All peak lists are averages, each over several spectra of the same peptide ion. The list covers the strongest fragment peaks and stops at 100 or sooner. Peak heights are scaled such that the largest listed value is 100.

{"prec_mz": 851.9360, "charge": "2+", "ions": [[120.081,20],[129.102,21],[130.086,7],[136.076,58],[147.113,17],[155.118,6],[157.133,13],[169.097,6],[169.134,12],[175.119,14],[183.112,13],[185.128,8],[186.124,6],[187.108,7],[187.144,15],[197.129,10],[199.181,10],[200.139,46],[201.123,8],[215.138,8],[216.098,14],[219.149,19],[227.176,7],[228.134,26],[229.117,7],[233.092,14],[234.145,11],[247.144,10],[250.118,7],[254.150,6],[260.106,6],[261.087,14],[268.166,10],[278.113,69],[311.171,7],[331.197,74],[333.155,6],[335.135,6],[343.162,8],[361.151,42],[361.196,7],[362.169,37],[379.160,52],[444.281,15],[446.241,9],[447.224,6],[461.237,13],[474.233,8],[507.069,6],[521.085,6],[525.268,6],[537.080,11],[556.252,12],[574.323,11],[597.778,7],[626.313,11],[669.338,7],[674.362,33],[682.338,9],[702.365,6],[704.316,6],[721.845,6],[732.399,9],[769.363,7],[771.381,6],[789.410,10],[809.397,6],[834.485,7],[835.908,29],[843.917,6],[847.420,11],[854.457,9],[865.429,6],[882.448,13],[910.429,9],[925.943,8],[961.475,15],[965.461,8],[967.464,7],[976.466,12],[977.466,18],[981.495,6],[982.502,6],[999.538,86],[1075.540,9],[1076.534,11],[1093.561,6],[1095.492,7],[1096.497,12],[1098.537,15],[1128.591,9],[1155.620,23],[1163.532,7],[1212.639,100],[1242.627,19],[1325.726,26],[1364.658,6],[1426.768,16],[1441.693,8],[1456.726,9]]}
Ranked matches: {"VFDVNEPLSQLNQ[+0.9840]AK": "55%", "VFDVNEPLSQINQ[+0.9840]AK": "30%", "VFDVNEPLSQLN[+0.9840]QAK": "10%"}
Interpreted peaks (best match):
y9 999.538
y2-H2O 200.139
b3 362.169
y1-H2O 129.102
immonium F 120.081
b11 1242.627
a2 219.149
y1 147.113
b4 461.237
y5 574.323
y7 789.410
b2 247.144
y10 1128.591
y13 1456.726
y2-NH3 201.123
y1-NH3 130.086
y7-H2O 771.381
b6 704.316
y6 702.365
y9-NH3 982.502

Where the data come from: Species sampled: Escherichia coli. The method of fragmentation was HCD.